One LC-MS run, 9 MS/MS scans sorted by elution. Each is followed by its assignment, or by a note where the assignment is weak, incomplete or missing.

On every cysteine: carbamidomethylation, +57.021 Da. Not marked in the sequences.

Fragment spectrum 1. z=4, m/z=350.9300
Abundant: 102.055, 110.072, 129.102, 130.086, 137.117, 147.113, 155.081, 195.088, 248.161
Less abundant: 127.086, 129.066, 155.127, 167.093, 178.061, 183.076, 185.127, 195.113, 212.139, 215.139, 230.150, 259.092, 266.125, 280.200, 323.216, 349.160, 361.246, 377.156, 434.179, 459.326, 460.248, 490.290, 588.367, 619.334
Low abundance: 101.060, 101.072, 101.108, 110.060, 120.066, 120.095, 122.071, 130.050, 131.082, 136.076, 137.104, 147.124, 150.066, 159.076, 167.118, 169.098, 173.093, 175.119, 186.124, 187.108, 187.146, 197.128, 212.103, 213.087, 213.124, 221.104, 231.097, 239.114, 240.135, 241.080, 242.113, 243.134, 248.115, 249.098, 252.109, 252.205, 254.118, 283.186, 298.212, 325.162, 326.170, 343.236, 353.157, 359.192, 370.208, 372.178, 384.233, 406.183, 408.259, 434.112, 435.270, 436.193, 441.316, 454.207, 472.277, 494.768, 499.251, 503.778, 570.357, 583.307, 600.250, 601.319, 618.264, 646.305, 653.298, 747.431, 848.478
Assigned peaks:
101.108  Imm-K
102.055  a1
110.072  Imm-H
129.102  y1-H2O
130.086  y1-NH3
147.113  y1
173.093  a2
183.076  b2-H2O
230.150  y2-H2O
248.161  y2
252.109  internal-GHG
266.125  internal-AGH
343.236  y3-H2O
353.157  internal-GHGT
359.192  internal-TKE
361.246  y3
372.178  internal-EEI
377.156  b4-H2O
434.179  b5-H2O
472.277  y4-H2O
490.290  y4
494.768  y9-H2O++
503.778  y9++
601.319  y5-H2O
619.334  y5
747.431  y6
848.478  y7
Candidate sequences:
#1 EAGHGTTKEEITK	near certain, 99%
Molecular formula: C58H97N17O23
Backbone bonds with an ion: 8 of 12
Precursor neutral mass: 1399.691 Da

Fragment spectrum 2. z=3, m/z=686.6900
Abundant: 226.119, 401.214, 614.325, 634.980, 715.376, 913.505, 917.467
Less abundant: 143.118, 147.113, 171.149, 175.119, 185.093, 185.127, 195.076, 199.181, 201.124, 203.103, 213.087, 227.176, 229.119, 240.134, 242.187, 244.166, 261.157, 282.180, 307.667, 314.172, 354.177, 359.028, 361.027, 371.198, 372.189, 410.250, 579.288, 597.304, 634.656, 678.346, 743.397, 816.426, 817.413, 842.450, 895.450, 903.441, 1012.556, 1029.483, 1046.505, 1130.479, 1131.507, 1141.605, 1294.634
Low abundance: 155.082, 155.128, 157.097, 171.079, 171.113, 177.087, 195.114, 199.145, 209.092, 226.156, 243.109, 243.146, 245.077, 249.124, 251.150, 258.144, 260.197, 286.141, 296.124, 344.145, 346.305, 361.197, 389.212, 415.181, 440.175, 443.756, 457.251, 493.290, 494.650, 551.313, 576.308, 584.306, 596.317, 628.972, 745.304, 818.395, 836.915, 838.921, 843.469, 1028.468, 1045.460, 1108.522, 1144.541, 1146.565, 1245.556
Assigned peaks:
147.113  y1
195.114  y3++
242.187  b2
243.146  y2-H2O
261.157  y2
307.667  y5++
344.145  internal-DEV
354.177  internal-PQQ
372.189  y3-NH3
389.212  y3
415.181  internal-DEVA
457.251  b8++
597.304  y5-NH3
614.325  y5
715.376  y6
743.397  b6
816.426  y7
842.450  b7
913.505  b8
917.467  y8
1012.556  b9
1029.483  y9-NH3
1046.505  y9
1141.605  b10
Candidate sequences:
#1 LKEKDEVAVETTTPQQNK	near certain, 99%
Molecular formula: C87H148N24O33
Backbone bonds with an ion: 12 of 17
Precursor neutral mass: 2057.048 Da

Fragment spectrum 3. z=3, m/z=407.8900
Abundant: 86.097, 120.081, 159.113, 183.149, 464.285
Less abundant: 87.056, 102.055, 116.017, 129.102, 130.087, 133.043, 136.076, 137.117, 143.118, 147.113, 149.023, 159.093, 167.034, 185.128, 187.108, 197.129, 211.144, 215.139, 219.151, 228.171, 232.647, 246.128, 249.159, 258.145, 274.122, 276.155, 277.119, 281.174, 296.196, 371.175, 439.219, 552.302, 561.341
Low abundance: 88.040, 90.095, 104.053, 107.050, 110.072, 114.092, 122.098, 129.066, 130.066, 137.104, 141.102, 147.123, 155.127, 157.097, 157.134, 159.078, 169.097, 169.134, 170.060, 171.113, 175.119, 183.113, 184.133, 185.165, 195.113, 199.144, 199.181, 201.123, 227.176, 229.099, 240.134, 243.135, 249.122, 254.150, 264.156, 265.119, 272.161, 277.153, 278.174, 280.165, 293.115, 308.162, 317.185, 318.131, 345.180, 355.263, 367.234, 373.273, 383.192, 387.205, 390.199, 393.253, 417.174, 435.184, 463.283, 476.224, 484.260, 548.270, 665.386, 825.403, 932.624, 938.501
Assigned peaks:
86.097  Imm-L/I
102.055  Imm-E
129.102  y1-H2O
130.066  y2-NH3++
130.087  y1-NH3
133.043  Imm-C(cam)
136.076  Imm-Y
147.113  y1
159.113  a2
169.097  b2-H2O
187.108  b2
258.145  y2-H2O
276.155  y2
371.175  internal-PLC
387.205  internal-LCI
439.219  y3
484.260  internal-PLCI
552.302  y4
665.386  y5
938.501  y7
Candidate sequences:
#1 SVPLCILYEK	near certain, 99%
Molecular formula: C56H92N12O16S
Backbone bonds with an ion: 7 of 9
Precursor neutral mass: 1220.648 Da

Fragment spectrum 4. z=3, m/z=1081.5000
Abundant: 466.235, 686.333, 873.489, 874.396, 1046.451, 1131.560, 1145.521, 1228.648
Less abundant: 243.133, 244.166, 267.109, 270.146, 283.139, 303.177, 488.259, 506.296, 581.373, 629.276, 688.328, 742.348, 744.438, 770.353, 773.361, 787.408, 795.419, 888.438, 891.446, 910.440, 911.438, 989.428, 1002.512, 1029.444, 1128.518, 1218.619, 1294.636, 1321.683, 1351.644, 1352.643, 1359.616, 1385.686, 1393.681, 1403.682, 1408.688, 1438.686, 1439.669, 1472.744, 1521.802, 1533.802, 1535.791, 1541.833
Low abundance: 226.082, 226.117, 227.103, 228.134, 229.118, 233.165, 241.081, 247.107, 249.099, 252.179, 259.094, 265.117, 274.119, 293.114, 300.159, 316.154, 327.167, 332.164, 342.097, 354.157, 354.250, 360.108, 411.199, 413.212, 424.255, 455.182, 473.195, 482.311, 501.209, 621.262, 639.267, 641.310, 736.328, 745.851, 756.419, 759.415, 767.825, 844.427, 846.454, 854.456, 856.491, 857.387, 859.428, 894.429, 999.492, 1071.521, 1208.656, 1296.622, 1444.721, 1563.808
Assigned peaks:
303.177  y2
466.235  y3
686.333  y5
773.361  y6
857.387  y7-NH3
874.396  y7
989.428  y8
1029.444  y9-NH3
1046.451  y9
1145.521  y10
1352.643  b11
1359.616  y12
1439.669  b12
Candidate sequences:
#1 (ac)-AIKQVYEEEYGSSLEDDVVGDTSGYYQR	very likely, 90%
Molecular formula: C141H208N34O54
Backbone bonds with an ion: 11 of 27
Precursor neutral mass: 3241.478 Da

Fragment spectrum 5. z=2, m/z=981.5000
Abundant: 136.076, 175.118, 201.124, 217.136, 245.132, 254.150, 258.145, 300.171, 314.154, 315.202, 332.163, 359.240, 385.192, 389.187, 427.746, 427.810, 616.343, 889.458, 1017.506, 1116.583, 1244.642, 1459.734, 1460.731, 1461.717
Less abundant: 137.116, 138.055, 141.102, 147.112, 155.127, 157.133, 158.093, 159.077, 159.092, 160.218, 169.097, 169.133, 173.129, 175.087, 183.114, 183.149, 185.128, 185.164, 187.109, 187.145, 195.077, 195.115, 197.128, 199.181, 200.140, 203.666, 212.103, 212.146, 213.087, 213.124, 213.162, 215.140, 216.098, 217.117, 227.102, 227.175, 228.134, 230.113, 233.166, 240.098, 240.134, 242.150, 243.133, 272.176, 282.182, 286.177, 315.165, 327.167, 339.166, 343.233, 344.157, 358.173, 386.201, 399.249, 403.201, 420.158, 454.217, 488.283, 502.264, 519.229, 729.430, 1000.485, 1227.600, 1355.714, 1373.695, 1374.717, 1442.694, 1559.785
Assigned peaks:
157.133  internal-AL-CO
158.093  y1-NH3
159.077  internal-SA
169.097  internal-VS-H2O
173.129  internal-LS-CO
175.118  y1
183.114  internal-LS-H2O
185.128  internal-AL
187.109  internal-VS
200.140  internal-QV-CO
201.124  internal-LS
216.098  internal-SQ
217.136  a2
228.134  internal-QV
240.134  internal-SAV-H2O
242.150  internal-IQ
245.132  b2
258.145  internal-SAV
314.154  b3-H2O
315.165  internal-VSQ
332.163  b3
344.157  internal-SQQ
359.240  y3
385.192  b4-H2O
386.201  internal-AVSQ
403.201  b4
488.283  y4
502.264  b5
616.343  y5
729.430  y6
889.458  y7
1000.485  y8-NH3
1017.506  y8
1116.583  y9
1244.642  y10
1442.694  y12-NH3
1459.734  y12
1460.731  y12 iso1
Candidate sequences:
#1 MLSAVSQQVQCIQEALR with an M+1 precursor	likely, 75%
#2 MLSAVSQ(deam)QVQCIQEALR	long shot, 15%
The 1 Da shift has two readings: isotope or deamidation.
Precursor neutral mass: 1960.985 Da (M+1 peak)

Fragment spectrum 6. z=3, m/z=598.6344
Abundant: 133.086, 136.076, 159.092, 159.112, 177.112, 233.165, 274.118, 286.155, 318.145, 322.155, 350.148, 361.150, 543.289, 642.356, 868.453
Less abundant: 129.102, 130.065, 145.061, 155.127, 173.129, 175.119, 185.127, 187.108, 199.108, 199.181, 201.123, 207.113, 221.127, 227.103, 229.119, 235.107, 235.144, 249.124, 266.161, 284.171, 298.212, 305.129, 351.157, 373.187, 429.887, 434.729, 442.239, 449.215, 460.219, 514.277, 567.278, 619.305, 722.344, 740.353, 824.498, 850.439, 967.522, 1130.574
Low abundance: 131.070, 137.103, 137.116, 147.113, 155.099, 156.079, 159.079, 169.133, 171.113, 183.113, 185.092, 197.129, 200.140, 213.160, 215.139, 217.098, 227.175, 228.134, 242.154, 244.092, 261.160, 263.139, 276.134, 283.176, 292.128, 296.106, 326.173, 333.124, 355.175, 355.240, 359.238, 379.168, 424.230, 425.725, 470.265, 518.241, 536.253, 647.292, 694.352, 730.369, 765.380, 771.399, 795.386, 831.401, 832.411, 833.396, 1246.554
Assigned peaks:
129.102  y1-H2O
136.076  Imm-Y
145.061  b1
147.113  y1
159.092  Imm-W
263.139  y5-H2O++
266.161  y2-H2O
274.118  b2-H2O
284.171  y2
292.128  b2
326.173  internal-VPE
355.175  internal-SVW-H2O
361.150  b3-H2O
373.187  internal-SVW
424.230  y4-H2O
425.725  y8-H2O++
434.729  y8++
442.239  y4
449.215  internal-VWY
460.219  b4-H2O
536.253  internal-SVWY
543.289  y5
642.356  y6
771.399  y7
850.439  y8-H2O
868.453  y8
967.522  y9
1130.574  y10
Candidate sequences:
#1 (carb)-TFSVWYVPEVTGTHK	near certain, 99%
Molecular formula: C84H120N20O24
Backbone bonds with an ion: 11 of 14
Precursor neutral mass: 1792.881 Da

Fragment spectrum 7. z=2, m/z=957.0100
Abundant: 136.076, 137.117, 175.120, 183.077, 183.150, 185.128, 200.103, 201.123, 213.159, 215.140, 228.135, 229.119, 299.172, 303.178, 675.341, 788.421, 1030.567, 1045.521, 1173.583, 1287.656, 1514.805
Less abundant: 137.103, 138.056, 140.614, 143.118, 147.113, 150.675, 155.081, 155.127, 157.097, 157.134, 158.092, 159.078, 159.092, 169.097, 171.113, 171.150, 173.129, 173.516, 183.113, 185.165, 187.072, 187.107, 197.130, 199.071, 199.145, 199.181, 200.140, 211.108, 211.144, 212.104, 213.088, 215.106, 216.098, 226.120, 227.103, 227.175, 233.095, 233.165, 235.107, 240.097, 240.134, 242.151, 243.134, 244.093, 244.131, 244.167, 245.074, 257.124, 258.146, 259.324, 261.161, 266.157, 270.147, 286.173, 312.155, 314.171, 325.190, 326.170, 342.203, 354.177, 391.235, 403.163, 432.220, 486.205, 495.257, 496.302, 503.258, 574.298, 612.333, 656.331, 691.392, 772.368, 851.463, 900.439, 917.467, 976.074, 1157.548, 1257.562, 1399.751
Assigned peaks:
158.092  y1-NH3
175.120  y1
183.077  b2-NH3
200.103  b2
226.120  internal-TAA-H2O
244.131  internal-TAA
299.172  b3
303.178  y2
314.171  internal-VVD
342.203  internal-DLL
432.220  y3
495.257  b5-H2O
503.258  y4
574.298  y5
675.341  y6
788.421  y7
900.439  y8-NH3
917.467  y8
1045.521  y9
1173.583  y10
1399.751  y12
Candidate sequences:
#1 AQVVDLLQQELTAAEQR with an M+1 precursor	very likely, 90%
Molecular formula: C81H138N24O29
Backbone bonds with an ion: 13 of 16
Precursor neutral mass: 1912.005 Da (M+1 peak)

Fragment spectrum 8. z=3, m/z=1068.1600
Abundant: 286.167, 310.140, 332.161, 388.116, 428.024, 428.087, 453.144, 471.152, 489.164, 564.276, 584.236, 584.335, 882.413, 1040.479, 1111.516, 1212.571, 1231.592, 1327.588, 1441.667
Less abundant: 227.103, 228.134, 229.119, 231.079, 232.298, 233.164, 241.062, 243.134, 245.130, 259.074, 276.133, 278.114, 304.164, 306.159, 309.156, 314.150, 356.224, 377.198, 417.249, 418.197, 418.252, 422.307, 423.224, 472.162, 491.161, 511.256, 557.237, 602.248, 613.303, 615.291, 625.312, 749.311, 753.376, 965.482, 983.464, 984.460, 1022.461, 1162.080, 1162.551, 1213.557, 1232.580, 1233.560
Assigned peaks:
306.159  y2
356.224  b3
377.198  y3
584.335  b5
625.312  y5
753.376  y6
882.413  y7
983.464  y8
984.460  y8 iso1
1022.461  y9-H2O
1040.479  y9
1111.516  y10
1212.571  y11
1327.588  y12
Candidate sequences:
#1 KQVEVDCQQCMLEILDTAGTEQFTAMR with an M+1 precursor	likely, 80%
Precursor neutral mass: 3201.458 Da (M+1 peak)

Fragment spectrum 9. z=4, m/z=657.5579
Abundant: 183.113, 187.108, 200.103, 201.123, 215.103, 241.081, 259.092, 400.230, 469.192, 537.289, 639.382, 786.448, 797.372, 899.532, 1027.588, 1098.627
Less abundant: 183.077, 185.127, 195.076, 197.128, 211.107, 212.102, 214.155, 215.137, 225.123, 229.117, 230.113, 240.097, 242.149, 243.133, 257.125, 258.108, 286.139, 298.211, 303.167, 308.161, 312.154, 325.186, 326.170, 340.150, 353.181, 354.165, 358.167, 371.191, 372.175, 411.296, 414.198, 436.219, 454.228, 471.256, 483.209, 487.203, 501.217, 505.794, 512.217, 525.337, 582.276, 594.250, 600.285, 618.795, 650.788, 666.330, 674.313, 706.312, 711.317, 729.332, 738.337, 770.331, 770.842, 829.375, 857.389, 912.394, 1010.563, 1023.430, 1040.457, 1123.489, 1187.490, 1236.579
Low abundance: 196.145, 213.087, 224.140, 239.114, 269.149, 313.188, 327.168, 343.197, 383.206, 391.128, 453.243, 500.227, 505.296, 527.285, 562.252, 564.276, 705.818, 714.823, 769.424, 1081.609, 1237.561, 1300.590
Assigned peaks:
201.123  a2
211.107  b2-H2O
229.117  b2
269.149  y4++
325.186  internal-QLT-H2O
340.150  b3-H2O
343.197  internal-QLT
353.181  internal-LEQ-H2O
354.165  internal-EEL-H2O
371.191  internal-LEQ
372.175  internal-EEL
383.206  y3-NH3
391.128  internal-M(ox)QD
400.230  y3
469.192  b4-H2O
471.256  internal-QLTQ
487.203  b4
501.217  internal-EELE
512.217  y8-NH3++
537.289  y4
562.252  y9-CH4SO++
582.276  b5-H2O
594.250  y9++
600.285  b5
618.795  y10-CH4SO++
650.788  y10++
666.330  y5
705.818  y11-H2O++
706.312  y11-NH3++
711.317  b6-H2O
714.823  y11++
729.332  b6
770.331  y12-NH3++
797.372  y6
829.375  y13++
857.389  b7
912.394  y7
1023.430  y8-NH3
1040.457  y8
1123.489  y9-CH4SO
1187.490  y9
1236.579  y10-CH4SO
1300.590  y10
Candidate sequences:
#1 EVEELEQLTQQLM(ox)QDMEHPQR	near certain, 99%
Molecular formula: C108H175N31O41S2
Backbone bonds with an ion: 15 of 20
Precursor neutral mass: 2626.202 Da

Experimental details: In terms of species, the sample is from Homo sapiens. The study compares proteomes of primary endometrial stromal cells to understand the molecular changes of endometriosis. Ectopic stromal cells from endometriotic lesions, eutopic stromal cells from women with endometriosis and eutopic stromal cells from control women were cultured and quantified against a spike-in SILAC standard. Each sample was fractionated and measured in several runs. Sample conditions: material: eutopic endometrial stromal cells; method: SILAC spike-in standard, Q Exactive LC-MS/MS. Protease for the digest: trypsin. Fragmentation method: HCD.